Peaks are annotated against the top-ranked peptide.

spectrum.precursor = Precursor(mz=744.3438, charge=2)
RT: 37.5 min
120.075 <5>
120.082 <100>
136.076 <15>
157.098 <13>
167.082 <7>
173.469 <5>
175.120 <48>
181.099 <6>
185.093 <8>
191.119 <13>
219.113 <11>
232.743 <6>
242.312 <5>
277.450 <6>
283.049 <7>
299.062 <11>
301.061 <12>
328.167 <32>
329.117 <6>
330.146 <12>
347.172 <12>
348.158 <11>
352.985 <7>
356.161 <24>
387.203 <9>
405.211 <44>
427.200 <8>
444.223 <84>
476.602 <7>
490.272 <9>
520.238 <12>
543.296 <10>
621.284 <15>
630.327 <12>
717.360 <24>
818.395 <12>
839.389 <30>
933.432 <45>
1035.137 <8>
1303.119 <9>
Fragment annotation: y1 (175.120); y3 (387.203); y4 (444.223); y5 (543.296); y6 (630.327); y7 (717.360); y8 (818.395); y9 (933.432); b3 (356.161); b4 (427.200); a2 (181.099); a3 (328.167); int VG (157.098); int FA-CO (191.119); int FA (219.113); int FAQ (347.172); immonium F (120.082)
Best hit: [Gln->pyro-Glu]-QPFAQDTSSVGPDR
Certainty: near certain, 99%
Modifications: cyclisation to pyroglutamate on the N-terminus
Theoretical neutral mass: 1486.6688 Da
Precursor mass error: +2.8 ppm
Bonds covered: 10 of 13
Precursor neutral mass: 1486.673 Da

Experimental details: Species sampled: Homo sapiens. Ions fragmented via HCD.